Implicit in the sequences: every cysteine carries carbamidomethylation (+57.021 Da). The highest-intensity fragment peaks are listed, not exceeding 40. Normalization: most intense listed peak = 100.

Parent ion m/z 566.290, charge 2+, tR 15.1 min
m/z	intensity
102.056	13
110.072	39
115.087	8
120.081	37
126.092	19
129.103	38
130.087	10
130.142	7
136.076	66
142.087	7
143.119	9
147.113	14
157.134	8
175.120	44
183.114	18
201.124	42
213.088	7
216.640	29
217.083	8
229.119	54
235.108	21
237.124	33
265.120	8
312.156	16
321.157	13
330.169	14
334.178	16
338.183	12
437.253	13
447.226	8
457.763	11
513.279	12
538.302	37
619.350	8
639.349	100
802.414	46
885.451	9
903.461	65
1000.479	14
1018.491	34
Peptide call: LDTYTTVYR (confident)
Elemental formula: C51H78N12O17; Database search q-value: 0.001; Residues whose order the peaks leave open: none
Assigned peaks:
136.076 immonium Y
175.120 y1
201.124 a2
217.083 int. DT
229.119 b2
237.124 int. TY-CO
265.120 int. TY
312.156 b3-H2O
321.157 y2-NH3
330.169 b3
338.183 y2
437.253 y3
538.302 y4
639.349 y5
802.414 y6
885.451 y7-H2O
903.461 y7
1000.479 y8-H2O
1018.491 y8

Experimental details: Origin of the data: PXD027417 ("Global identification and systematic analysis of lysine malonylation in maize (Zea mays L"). Species of origin: Zea mays. Sample conditions: strain: Qingnong-11; material: young leaves; time: four-leaf stage; setting: greenhouse, 25 °C; extract: anti-malonyllysine antibody enrichment of tryptic peptides. Protein digestion was performed with trypsin. Peptides were fragmented with HCD and the spectra were recorded on Q Exactive Plus.